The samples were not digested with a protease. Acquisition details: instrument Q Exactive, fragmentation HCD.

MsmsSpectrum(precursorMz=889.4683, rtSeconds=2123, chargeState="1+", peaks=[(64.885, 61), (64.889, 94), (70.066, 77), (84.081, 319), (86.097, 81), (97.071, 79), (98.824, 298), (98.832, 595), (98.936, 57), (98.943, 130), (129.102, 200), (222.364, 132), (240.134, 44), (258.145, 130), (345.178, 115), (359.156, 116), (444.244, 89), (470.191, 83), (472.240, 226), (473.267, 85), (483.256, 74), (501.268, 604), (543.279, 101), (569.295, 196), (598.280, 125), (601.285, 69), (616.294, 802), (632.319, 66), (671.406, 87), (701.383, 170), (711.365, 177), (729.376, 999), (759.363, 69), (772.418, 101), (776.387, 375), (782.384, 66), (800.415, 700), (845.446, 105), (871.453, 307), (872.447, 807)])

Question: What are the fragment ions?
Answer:
ion	m/z
immonium K-NH3	84.08
immonium L/I	86.10
b2	258.15
b3	345.18
internal SGVD	359.16
b5-H2O	483.26
b5	501.27
b6-H2O	598.28
b6	616.29
y7	632.32
a7	701.38
b7-H2O	711.37
b7	729.38
a8	772.42
b8	800.42
precursor-H2O	871.45

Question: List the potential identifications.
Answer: KESGVDIAA, high, 90%

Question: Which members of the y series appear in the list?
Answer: y7.

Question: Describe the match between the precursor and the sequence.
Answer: The error is +6.5 ppm, given a calculated m/z of 889.4625.

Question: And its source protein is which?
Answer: Trifunctional purine biosynthetic protein adenosine-3 (GART, P22102), residues 438 to 446.

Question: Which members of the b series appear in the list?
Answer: b2, b3, b5, b6, b7 and b8.